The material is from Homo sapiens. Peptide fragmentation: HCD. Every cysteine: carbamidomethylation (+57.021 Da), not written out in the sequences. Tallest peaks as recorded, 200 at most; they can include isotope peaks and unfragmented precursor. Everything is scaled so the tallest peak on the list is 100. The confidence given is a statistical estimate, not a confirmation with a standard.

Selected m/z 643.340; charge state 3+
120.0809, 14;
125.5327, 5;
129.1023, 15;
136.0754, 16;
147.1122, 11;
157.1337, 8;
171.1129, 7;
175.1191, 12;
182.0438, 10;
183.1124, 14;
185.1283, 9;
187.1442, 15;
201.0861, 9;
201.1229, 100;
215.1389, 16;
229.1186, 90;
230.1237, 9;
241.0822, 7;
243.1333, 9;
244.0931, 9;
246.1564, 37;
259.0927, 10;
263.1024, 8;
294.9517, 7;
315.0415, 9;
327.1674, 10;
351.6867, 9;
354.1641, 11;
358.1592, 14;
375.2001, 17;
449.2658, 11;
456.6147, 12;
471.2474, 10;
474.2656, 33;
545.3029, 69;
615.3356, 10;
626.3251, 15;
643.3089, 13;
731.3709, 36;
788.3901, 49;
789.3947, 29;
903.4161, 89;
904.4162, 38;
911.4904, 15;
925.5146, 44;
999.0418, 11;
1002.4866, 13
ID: QLKETRGLVDGGEAVEAR (highly likely)
Mods: none
Elemental formula: C80H138N26O29
Calculated mass: 1927.0123 Da
From protein: Cingulin (CGN, Q9P2M7)
Location: 745-762
Fragment annotation: y1 = 175.12, y2 = 246.16, y3 = 375.20, y4 = 474.27, y5 = 545.30, y7 = 731.37, y8 = 788.39, y9 = 903.42, y10 = 1002.49, internal-GGE = 244.09, y8 M+1 = 789.39, y9 M+1 = 904.42